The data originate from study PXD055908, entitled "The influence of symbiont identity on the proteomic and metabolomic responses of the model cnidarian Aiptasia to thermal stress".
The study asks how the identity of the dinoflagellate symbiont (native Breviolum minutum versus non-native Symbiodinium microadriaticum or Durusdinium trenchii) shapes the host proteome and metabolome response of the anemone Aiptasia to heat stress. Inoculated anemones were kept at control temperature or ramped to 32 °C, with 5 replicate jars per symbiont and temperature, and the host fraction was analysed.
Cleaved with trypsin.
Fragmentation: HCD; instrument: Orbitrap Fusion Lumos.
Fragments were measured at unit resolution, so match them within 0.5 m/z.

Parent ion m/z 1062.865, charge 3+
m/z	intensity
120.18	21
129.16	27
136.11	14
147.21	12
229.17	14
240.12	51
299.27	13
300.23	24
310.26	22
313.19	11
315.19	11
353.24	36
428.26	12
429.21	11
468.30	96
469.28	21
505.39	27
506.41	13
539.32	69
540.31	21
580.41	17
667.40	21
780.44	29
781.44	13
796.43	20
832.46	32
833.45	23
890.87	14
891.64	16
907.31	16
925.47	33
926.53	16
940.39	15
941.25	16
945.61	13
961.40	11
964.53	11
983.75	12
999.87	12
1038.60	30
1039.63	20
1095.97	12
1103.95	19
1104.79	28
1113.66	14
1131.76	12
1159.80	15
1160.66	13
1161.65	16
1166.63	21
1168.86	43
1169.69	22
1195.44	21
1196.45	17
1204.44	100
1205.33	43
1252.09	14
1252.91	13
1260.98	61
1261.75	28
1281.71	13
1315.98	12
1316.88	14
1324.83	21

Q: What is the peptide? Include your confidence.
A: [-17.0265]-QQLDAQLAENNVVKEELDKIESEGNVYK
Posterior probability: 99%
Competing matches: none in contention

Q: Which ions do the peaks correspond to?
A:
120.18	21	none
129.16	27	y1-H2O
136.11	14	imm Y
147.21	12	y1
229.17	14	none
240.12	51	b2
299.27	13	none
300.23	24	none
310.26	22	y2
313.19	11	none
315.19	11	none
353.24	36	b3
428.26	12	none
429.21	11	none
468.30	96	b4
469.28	21	b4 iso1
505.39	27	none
506.41	13	none
539.32	69	b5
540.31	21	b5 iso1
580.41	17	y5
667.40	21	b6
780.44	29	b7
781.44	13	b7 iso1
796.43	20	y7
832.46	32	b15²⁺
833.45	23	none
890.87	14	y15²⁺
891.64	16	none
907.31	16	none
925.47	33	y8
926.53	16	y8 iso1
940.39	15	none
941.25	16	none
945.61	13	none
961.40	11	none
964.53	11	none
983.75	12	none
999.87	12	none
1038.60	30	y9
1039.63	20	y9 iso1
1095.97	12	none
1103.95	19	none
1104.79	28	none
1113.66	14	none
1131.76	12	b20²⁺
1159.80	15	y20-H2O²⁺
1160.66	13	none
1161.65	16	none
1166.63	21	y10
1168.86	43	y20²⁺
1169.69	22	none
1195.44	21	none
1196.45	17	none
1204.44	100	y21²⁺
1205.33	43	none
1252.09	14	none
1252.91	13	none
1260.98	61	y22²⁺
1261.75	28	none
1281.71	13	y11
1315.98	12	none
1316.88	14	none
1324.83	21	y23²⁺

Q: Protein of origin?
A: Prefoldin subunit 6 (A0A913XLJ7), residues 34 to 61.

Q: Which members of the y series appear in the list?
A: y1, y2, y5, y7, y8, y9, y10, y11, y15, y20, y21, y22 and y23.